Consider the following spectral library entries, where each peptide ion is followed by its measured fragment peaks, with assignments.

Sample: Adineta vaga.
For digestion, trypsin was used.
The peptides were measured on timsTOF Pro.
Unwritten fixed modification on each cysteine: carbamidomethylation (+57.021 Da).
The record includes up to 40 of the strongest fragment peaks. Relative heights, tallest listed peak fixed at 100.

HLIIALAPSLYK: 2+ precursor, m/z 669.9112
```text
223.1561|15 a2,
251.1515|18 b2,
310.1765|9 y2,
346.2245|24 b3-H2O,
364.2350|16 b3,
368.2316|5,
396.2273|14,
423.2610|6 y3,
461.2426|6 int(PSLY),
477.3198|13 b4,
481.3124|7,
482.3336|9,
509.3106|13,
548.3555|19 b5,
553.3381|5,
571.3100|6,
604.3300|11,
607.3466|58 y5,
613.3631|16,
622.3925|8,
661.4441|15 b6,
673.3512|9,
678.3837|27 y6,
717.4168|25,
732.4772|26 b7,
787.3984|7,
791.4680|12 y7,
830.4995|38,
862.5029|29 y8,
898.5527|5 b9-H2O,
943.5846|16,
975.5877|34 y9,
1057.6265|17,
1088.6704|40 y10,
1128.6652|17,
1201.7499|6 y11,
1208.6785|6,
1226.7211|23,
1320.8064|24,
1338.8135|100 precursor
```
Confidence: 99%

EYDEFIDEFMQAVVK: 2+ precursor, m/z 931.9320
```text
245.0761|6 int(DE),
265.1168|13 a2,
275.1036|7 b2-H2O,
345.2498|7 y3,
390.1311|17 b3-H2O,
392.1456|11 int(DEF),
408.1419|16 b3,
416.2879|15 y4,
491.1748|7,
501.1588|5,
505.2305|7 int(DEFI),
509.1898|11 a4,
519.1733|28 b4-H2O,
521.1883|7,
537.1849|31 b4,
544.3461|17 y5,
555.2104|6 int(YDEF),
638.2488|6,
656.2559|20 a5,
666.2408|32 b5-H2O,
675.3845|25 y6,
684.2512|44 b5,
751.3195|6,
769.3420|10 a6,
779.3270|10 b6-H2O,
797.3359|23 b6,
822.4540|36 y7,
912.3616|7 b7,
951.4975|30 y8,
1066.5236|100 y9,
1179.6080|57 y10,
1188.4694|9 b9,
1326.6758|26 y11,
1455.7179|10 y12,
1570.7488|9 y13,
1844.8447|10,
1862.8511|35 precursor,
1863.9711|7,
4658.1382|13,
4999.9995|35
```
Confidence: 99%

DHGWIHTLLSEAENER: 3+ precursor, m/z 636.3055
```text
236.0654|7,
236.0714|7,
253.0942|10 b2,
410.2012|7,
460.2566|6,
468.2007|6,
547.2492|8 y4,
594.2967|5,
609.2789|13 b5,
618.2869|22 y5,
624.6400|5,
640.8215|5 y11-H2O²⁺,
649.8207|5 y11²⁺,
697.3566|4 y12-H2O²⁺,
718.3401|9 a6,
746.3331|13 b6,
747.3267|29 y6,
816.4138|8,
829.3750|13 b7-H2O,
834.3587|58 y7,
846.3495|8,
847.3887|22 b7,
914.4612|8,
932.4760|5 a8,
942.4586|17 b8-H2O,
943.4821|6,
947.4443|32 y8,
959.4481|4,
960.4707|21 b8,
1059.5132|12,
1073.5531|18 b9,
1160.5826|6 b10,
1310.6080|4,
1636.8063|14 y14-H2O,
1654.8214|32 y14,
1872.8622|5,
1888.9010|56,
1906.9080|100 precursor,
4448.6523|6,
5000.0000|5
```
Confidence: 99%